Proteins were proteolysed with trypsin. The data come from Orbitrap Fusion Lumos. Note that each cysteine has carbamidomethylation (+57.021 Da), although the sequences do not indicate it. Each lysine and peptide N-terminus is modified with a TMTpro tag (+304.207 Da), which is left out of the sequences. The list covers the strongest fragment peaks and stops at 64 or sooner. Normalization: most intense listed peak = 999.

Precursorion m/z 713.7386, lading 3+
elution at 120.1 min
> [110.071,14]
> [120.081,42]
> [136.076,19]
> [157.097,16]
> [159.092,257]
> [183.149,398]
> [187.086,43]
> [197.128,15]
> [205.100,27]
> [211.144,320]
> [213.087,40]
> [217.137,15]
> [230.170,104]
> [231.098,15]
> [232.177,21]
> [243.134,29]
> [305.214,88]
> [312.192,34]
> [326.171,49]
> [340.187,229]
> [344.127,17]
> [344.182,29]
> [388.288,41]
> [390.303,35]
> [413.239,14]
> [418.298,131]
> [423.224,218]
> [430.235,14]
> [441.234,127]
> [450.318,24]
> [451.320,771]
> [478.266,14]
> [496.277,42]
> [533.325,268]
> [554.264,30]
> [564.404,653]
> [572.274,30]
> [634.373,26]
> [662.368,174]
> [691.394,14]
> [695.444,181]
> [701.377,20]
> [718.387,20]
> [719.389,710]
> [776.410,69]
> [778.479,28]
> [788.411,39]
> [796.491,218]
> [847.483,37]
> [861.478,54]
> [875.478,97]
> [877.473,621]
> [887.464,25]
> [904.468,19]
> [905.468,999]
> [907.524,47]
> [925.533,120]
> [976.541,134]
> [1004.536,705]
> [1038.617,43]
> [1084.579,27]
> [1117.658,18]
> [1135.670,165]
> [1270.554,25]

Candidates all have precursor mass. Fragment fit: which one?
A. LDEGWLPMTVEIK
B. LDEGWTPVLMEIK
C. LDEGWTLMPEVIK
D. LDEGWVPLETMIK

Which one? D, LDEGWVPLETMIK. b and y ion matches: 7 for A, 7 for B, 7 for C and 13 for D.

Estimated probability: 0.99
Ions assigned:
mz,ion
905.468,b_5+
451.320,y_1+
719.389,b_4+
1004.536,b_6+
564.404,y_2+
877.473,a_5+
183.149,PL-CO internal
211.144,PL internal
533.325,b_2+
159.092,Imm-W
340.187,PLE internal
796.491,y_4+
695.444,y_3+
662.368,b_3+
1135.670,y_7+
976.541,a_6+
418.298,b_1+
441.234,PLET internal
925.533,y_5+
305.214,whole tag
326.171,LET-H2O internal
907.524,y_5-H2O+
1038.617,y_6+
213.087,ET-H2O internal
390.303,a_1+
572.274,PLETM internal
344.182,LET internal
243.134,LE internal
778.479,y_4-H2O+
634.373,a_3+
887.464,b_5-H2O+
701.377,b_4-H2O+
1117.658,y_7-H2O+
231.098,ET internal
197.128,VP internal
691.394,a_4+